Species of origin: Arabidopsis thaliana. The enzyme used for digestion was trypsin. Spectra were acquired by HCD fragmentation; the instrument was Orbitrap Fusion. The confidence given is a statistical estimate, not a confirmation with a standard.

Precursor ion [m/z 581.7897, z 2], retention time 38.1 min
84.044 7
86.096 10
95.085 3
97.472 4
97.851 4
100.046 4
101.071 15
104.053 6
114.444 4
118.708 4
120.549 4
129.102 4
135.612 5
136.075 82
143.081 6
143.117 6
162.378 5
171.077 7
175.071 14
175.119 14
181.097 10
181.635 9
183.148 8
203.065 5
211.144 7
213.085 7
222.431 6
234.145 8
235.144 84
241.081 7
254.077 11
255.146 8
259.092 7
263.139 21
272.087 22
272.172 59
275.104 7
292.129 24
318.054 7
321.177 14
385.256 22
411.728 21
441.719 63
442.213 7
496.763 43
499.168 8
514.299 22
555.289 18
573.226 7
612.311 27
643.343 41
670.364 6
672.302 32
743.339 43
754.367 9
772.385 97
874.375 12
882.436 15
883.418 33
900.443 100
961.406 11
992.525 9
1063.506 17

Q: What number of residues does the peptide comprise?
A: Peptide length = 9 residues.

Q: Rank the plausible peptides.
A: VYQEEEIPR (99%)

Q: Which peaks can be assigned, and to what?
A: 84.044 immonium E-H2O, 86.096 immonium L/I, 101.071 immonium Q, 136.075 immonium Y, 175.119 y1, 183.148 int(IP-CO), 211.144 int(IP), 235.144 a2, 241.081 int(EE-H2O), 255.146 y2-NH3, 259.092 int(EE), 263.139 b2, 272.172 y2, 292.129 int(YQ), 385.256 y3, 441.719 y7-H2O++, 442.213 y7-NH3++, 514.299 y4, 643.343 y5, 754.367 y6-H2O, 772.385 y6, 882.436 y7-H2O, 883.418 y7-NH3, 900.443 y7, 1063.506 y8

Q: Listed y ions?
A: y1, y2, y3, y4, y5, y6, y7 and y8.

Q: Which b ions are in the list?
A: b2.

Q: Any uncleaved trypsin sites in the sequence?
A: None present.

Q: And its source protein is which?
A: 2-carboxy-1,4-naphthoquinone phytyltransferase, chloroplastic (ABC4, Q0WUA3), residues 76 to 84 (shared; other genes: 4).